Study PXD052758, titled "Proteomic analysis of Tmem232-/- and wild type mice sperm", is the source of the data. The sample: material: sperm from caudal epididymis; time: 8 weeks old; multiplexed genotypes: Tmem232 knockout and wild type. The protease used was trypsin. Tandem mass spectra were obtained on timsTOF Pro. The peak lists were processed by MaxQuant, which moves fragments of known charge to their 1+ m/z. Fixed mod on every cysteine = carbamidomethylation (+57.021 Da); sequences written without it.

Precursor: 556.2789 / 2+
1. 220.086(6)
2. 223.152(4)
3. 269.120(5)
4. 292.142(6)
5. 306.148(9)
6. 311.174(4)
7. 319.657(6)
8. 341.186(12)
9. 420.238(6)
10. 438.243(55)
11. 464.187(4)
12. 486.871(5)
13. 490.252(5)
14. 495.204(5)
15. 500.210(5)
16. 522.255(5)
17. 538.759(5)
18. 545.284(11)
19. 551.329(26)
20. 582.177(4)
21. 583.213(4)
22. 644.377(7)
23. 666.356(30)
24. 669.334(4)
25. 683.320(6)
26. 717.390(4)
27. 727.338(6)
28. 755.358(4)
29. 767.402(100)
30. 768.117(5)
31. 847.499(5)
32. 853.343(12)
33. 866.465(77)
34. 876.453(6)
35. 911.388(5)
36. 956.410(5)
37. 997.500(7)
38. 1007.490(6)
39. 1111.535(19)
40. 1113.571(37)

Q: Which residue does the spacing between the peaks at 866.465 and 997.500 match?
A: Spacing 131.035 -> methionine (M), residue mass 131.040.

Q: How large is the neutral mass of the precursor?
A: 1110.543 Da, where the mass equals 2 times (m/z − 1.00728).

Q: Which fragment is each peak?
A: 767.402 y7 | 866.465 y8 | 438.243 y4 | 666.356 y6 | 551.329 y5 | 997.500 y9 | 490.252 y9-H2O^2+

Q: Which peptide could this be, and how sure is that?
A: NMVTDIPGHK [99%]

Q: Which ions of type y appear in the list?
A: y4, y5, y6, y7, y8 and y9.

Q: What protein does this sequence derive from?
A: Leucine rich repeat containing 37 (Lrrc37, A2A9H6), residues 688 to 697.